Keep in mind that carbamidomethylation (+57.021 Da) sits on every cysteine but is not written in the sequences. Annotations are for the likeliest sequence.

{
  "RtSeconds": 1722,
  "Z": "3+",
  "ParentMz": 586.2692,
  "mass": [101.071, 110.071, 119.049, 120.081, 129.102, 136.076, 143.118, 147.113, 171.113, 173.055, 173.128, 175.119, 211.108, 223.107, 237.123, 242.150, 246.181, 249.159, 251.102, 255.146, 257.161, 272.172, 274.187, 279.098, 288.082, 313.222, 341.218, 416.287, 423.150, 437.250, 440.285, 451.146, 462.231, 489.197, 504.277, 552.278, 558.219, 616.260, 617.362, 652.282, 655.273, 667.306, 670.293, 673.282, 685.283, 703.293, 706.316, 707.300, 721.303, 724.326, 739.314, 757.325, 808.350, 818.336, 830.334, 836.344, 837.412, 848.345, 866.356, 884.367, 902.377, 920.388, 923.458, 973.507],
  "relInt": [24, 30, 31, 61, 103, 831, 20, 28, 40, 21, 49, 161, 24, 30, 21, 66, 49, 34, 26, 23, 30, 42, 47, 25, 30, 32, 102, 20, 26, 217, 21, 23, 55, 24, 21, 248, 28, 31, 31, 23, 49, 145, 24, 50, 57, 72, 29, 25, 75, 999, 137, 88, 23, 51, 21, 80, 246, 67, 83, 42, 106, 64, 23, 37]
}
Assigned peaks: {"y1 +R": 175.12, "y2 +V": 274.19, "y3 +Y": 437.25, "y4 +D": 552.28, "y5 +D": 667.31, "y6 +G": 724.33, "y7 +L": 837.41, "b4": 670.29, "b5 +S": 757.33, "b6 +Y": 920.39, "y2-NH3": 257.16, "y6-H2O": 706.32, "y6-NH3": 707.30, "b4-H2O": 652.28, "b5-H2O": 739.31, "b6-H2O": 902.38, "internal LG-CO": 143.12, "internal LG": 171.11, "internal GD": 173.06, "internal SY-CO": 223.11, "internal SY": 251.10, "internal YD": 279.10, "internal GDD": 288.08, "internal GDDY": 451.15, "imm(Y)": 136.08}
Sequences that fit:
- K[+162.0528]TYDSYLGDDYVR (confidence 0.60)
Precursor neutral mass: 1755.786 Da

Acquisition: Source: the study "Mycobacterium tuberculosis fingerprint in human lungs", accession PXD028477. The study covers Homo sapiens and Mycobacterium tuberculosis H37Rv. Sample details: material: exhaled breath condensate; extract: total protein, trypsin digest. Digestion was done with trypsin. Mass spectrometer: Q Exactive HF-X.